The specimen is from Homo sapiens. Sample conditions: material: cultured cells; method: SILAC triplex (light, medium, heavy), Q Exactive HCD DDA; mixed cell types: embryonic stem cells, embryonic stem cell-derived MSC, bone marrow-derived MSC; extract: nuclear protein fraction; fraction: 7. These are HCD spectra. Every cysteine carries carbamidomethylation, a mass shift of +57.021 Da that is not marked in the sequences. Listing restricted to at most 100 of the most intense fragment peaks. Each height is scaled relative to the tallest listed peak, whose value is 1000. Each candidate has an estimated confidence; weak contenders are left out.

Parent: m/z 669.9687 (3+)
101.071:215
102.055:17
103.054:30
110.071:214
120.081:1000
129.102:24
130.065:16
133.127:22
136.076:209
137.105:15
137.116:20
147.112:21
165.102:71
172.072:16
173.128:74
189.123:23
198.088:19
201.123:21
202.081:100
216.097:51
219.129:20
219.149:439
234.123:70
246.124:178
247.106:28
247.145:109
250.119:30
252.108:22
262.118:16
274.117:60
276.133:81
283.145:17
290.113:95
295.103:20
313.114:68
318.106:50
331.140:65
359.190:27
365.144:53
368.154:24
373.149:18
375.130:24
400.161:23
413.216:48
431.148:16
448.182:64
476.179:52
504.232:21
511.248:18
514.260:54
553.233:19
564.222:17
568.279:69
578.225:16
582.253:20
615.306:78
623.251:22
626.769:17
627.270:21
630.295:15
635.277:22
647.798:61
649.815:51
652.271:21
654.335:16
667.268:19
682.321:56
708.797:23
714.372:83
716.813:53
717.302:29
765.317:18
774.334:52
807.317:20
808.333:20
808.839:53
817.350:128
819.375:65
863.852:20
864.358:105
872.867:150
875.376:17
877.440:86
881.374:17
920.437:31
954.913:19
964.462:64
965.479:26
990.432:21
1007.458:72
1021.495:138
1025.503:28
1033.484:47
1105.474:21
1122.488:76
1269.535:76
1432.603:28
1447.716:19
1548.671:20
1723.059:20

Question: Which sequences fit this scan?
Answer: VFQSNYFDSTHNHQNGL
Match confidence: very strong, 99%

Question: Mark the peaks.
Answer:
ion	m/z
y2	189.123
y5	568.279
y6	682.321
y7	819.375
y8	920.437
y9	1007.458
y9^2	504.232
y10	1122.488
y11	1269.535
y11^2	635.277
y12	1432.603
y12^2	716.813
y14^2	817.350
y15^2	881.374
y16^2	954.913
b2	247.145
y5-NH3^2	276.133
y9-NH3	990.432
y10-NH3	1105.474
y10-NH3^2	553.233
y11-NH3^2	626.769
y13-NH3^2	765.317
y14-H2O^2	808.333
y14-NH3^2	808.839
y15-NH3^2	872.867
a2	219.149
internal-NG	172.072
internal-QS-H2O	198.088
internal-SN	202.081
internal-QS	216.097
internal-HN	252.108
internal-SNY	365.144
immonium Q	101.071
immonium H	110.071
immonium F	120.081
immonium Y	136.076
y11-NH3^2+i	627.270

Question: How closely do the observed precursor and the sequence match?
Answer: The calculated m/z equals 669.9696; accordingly, the error equals -1.4 ppm.

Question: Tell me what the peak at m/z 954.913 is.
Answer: At m/z 954.913: y16^2, corresponding to the last 16 residues (FQSNYFDSTHNHQNGL), charge 2+.